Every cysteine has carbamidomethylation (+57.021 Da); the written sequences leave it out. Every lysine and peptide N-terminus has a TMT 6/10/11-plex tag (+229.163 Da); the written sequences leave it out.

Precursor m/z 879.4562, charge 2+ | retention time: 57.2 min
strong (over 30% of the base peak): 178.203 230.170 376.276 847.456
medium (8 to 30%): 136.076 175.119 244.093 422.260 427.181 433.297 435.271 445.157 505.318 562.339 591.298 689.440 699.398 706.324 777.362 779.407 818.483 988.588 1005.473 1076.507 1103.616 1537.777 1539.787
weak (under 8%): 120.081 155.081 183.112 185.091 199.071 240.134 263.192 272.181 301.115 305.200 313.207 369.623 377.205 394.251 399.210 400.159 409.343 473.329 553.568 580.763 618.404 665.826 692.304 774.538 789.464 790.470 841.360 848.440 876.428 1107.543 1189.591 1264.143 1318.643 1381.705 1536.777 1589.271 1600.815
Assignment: M[+15.9949]YDDAVEAIEK
Confidence in the match: near certain
Mods: oxidation on M1; Matched intensity: 48%; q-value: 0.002; Protein's organism: Mus musculus; Precursor neutral mass: 1756.898 Da
Identified fragments: 376.276 (y_1), 505.318 (y_2), 618.404 (y_3), 689.440 (y_4), 818.483 (y_5), 988.588 (y_7), 1103.616 (y_8), 1381.705 (y_10), 377.205 (b_1), 841.360 (b_5), 591.298 (b_3-CH4SO), 706.324 (b_4-CH4SO), 777.362 (b_5-CH4SO), 876.428 (b_6-CH4SO), 1005.473 (b_7-CH4SO), 1076.507 (b_8-CH4SO), 1189.591 (b_9-CH4SO), 1318.643 (b_10-CH4SO), 847.456 (prec-CH4SO++), 136.076 (Imm-Y), 230.170 (tag ion)

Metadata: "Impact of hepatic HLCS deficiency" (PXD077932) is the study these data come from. The sample derives from Mus musculus. Sample details: run type: fraction series; material: liver; genotype: Hlcs floxed; time: 24 h fasted; tmt mix: eGFP-injected control and iCre-injected Hlcs liver knockout; fraction: 22. Protease for the digest: trypsin. Instrument used: Orbitrap Fusion Lumos. Fragmentation used: HCD.